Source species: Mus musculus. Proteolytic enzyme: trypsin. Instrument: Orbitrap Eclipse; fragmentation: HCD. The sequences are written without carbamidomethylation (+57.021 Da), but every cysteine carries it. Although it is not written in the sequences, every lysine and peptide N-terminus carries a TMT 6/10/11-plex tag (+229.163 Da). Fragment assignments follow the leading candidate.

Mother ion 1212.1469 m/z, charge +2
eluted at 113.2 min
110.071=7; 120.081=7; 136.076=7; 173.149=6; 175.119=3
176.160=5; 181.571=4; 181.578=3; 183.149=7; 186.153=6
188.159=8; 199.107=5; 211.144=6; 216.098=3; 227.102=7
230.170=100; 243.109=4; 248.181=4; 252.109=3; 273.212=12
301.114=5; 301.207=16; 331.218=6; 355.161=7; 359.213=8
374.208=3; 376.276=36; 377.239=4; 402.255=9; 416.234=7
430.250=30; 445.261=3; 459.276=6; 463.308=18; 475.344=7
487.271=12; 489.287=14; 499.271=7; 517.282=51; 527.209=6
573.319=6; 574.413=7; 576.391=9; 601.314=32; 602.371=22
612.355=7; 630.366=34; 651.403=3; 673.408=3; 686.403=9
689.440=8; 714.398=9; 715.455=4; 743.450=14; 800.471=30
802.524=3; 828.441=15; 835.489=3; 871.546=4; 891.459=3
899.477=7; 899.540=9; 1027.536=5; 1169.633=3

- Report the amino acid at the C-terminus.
  K, that is, lysine.

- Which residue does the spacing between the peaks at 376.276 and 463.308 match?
  The gap amounts to 87.032; the matching residue is serine (S) at residue mass 87.032.

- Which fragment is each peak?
  376.276 y1, 463.308 y2, 576.391 y3, 835.489 y5, 301.207 b1, 430.250 b2, 517.282 b3, 630.366 b4, 743.450 b5, 800.471 b6, 899.540 b7, 499.271 b3-18, 612.355 b4-18, 273.212 a1, 402.255 a2, 489.287 a3, 602.371 a4, 715.455 a5, 871.546 a7, 199.107 internal-PE-28, 227.102 internal-PE, 301.114 internal-QGD, 355.161 internal-PEQ, 527.209 internal-PEQGD, 136.076 immonium Y, 230.170 whole tag

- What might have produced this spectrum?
  AESLIGVYPEQGDCVISK (near certain)

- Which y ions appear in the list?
  y1, y2, y3 and y5.

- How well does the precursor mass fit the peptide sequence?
  m/z (calc) = 1212.1483; error = -1.1 ppm.

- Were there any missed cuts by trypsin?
  The peptide contains none.